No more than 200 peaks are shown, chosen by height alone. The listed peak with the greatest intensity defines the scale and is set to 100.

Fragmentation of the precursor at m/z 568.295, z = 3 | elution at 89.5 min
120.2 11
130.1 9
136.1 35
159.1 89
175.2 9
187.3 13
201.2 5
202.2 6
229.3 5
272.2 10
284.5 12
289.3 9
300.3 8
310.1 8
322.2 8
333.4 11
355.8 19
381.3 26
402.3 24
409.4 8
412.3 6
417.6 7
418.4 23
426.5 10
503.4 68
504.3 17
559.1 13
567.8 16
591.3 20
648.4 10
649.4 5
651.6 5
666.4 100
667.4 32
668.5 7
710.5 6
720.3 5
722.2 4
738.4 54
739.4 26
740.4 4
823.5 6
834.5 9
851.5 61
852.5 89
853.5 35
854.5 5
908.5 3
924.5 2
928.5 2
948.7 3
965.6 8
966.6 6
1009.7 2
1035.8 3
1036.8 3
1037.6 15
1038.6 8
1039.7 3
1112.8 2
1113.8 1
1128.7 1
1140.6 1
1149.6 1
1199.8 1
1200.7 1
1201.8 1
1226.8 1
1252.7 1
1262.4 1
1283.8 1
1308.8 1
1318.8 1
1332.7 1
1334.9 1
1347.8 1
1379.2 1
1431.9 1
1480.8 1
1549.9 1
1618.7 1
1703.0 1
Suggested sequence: N(deam)GHAPLFLWYTLNR (confidence 0.95)
Molecular formula: C81H115N21O20
From protein: Serine decarboxylase (SDC, Q9MA74)
Position in protein: 354-367
Precursor neutral mass: 1701.863 Da
Order taken from the database: N1-H3, P5-L6
Ion assignments:
m/z 666.4: y5
m/z 159.1: imm W
m/z 852.5: y6
m/z 503.4: y4
m/z 851.5: b8
m/z 738.4: b7
m/z 853.5: y6 M+1
m/z 136.1: imm Y
m/z 667.4: y5 M+1
m/z 739.4: b7 M+1
m/z 381.3: b4
m/z 402.3: y3
m/z 591.3: b6
m/z 504.3: y4 M+1
m/z 1037.6: b9
m/z 120.2: imm F
m/z 648.4: y5-H2O
m/z 272.2: y2-NH3
m/z 426.5: b8++
m/z 175.2: y1
m/z 834.5: y6-H2O or b8-NH3
m/z 289.3: y2
m/z 965.6: y7
m/z 1038.6: b9 M+1
m/z 310.1: b3
m/z 823.5: a8
m/z 710.5: a7
m/z 966.6: y7 M+1
m/z 720.3: b7-H2O
m/z 651.6: b11++

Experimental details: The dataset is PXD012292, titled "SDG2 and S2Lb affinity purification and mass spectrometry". This sample is of Arabidopsis thaliana origin. Sample conditions: material: seedlings; time: 10 days old. The proteins underwent trypsin digestion. The spectra were recorded on Orbitrap Fusion. MS2 resolution: low (0.5 m/z tolerance).